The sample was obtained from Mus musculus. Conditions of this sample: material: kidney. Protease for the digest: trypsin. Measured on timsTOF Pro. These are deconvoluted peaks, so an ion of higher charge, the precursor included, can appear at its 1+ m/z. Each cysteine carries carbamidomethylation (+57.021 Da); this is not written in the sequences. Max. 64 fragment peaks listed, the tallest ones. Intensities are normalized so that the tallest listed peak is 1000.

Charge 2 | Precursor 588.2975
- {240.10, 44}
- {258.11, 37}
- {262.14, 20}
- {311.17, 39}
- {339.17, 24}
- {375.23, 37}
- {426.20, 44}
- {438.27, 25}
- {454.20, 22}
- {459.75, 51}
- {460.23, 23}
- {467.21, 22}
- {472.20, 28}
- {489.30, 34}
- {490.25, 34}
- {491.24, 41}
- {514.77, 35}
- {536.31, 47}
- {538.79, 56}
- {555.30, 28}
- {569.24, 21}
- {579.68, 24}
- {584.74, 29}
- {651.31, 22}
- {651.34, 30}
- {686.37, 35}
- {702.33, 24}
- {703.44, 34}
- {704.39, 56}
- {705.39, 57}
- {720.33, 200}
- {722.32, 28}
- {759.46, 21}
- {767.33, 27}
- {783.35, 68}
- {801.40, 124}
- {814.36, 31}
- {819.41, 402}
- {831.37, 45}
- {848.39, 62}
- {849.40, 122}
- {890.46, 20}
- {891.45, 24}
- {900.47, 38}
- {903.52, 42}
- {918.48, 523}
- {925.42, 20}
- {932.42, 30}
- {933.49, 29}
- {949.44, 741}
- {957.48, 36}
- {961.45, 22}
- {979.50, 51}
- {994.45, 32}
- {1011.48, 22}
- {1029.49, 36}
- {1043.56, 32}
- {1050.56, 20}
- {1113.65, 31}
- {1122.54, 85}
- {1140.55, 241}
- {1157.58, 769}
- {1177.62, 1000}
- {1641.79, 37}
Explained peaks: y2 at 262.14, y3 at 375.23, y4 at 490.25, y5 at 704.39, y6 at 819.41, y7 at 918.48, y7(2+) at 459.75, b2 at 258.11, b4 at 472.20, b8 at 1029.49, y5-H2O at 686.37, y6-H2O at 801.40, y7-H2O at 900.47, y8-H2O(2+) at 514.77, b2-H2O at 240.10, b3-H2O at 339.17, b4-H2O at 454.20, b6-H2O at 783.35
Best candidate: EQVDK(+86.04)DLDK
Conf.: strong
Could also be: none found
Elemental formula: C49H82N12O21; Calculated monoisotopic mass: 1174.5717 Da; Share of listed intensity explained: 27%; Cleavages seen: 7 of 8; Source protein: Exopolyphosphatase PRUNE1 (Prune1, Q8BIW1); Protein's organism: Mus musculus